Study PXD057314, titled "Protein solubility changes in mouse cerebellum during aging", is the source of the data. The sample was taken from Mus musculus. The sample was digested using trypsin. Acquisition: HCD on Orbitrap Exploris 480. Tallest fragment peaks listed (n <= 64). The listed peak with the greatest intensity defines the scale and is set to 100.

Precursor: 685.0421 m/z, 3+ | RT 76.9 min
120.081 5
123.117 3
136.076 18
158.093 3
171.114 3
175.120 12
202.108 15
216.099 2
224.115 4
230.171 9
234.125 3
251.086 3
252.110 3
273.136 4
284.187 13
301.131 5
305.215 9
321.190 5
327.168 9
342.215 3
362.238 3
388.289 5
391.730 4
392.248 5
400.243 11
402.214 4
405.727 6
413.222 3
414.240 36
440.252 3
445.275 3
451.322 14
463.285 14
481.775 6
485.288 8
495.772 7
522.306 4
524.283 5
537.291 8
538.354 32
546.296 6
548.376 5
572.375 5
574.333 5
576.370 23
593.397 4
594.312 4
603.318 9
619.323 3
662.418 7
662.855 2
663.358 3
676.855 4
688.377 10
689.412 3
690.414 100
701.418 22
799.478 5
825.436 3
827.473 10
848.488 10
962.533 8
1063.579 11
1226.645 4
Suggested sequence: (+304.21)-GTINHYTNFYSK(+304.21), probability 99%
Mods: a TMTpro tag on the N-terminus and a TMTpro tag on K12
Molecular formula: C82[13C]14H143N19[15N]4O26
Theoretical neutral mass: 2052.0926 Da
Bond coverage: 11 of 11
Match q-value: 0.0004
Protein's organism: Mus musculus
Annotated peaks:
- 451.322: y1
- 538.354: y2
- 701.418: y3
- 848.488: y4
- 962.533: y5
- 1063.579: y6
- 1226.645: y7
- 362.238: b1
- 463.285: b2
- 576.370: b3
- 690.414: b4
- 827.473: b5
- 414.240: b5^2
- 495.772: b6^2
- 546.296: b7^2
- 603.318: b8^2
- 676.855: b9^2
- 445.275: b2-H2O
- 405.727: b5-NH3^2
- 537.291: b7-H2O^2
- 594.312: b8-H2O^2
- 548.376: a3
- 662.418: a4
- 799.478: a5
- 216.099: TN internal
- 224.115: NH-CO internal
- 252.110: NH internal
- 273.136: HY-CO internal
- 301.131: HY internal
- 120.081: immonium F
- 136.076: immonium Y
- 305.215: cleaved tag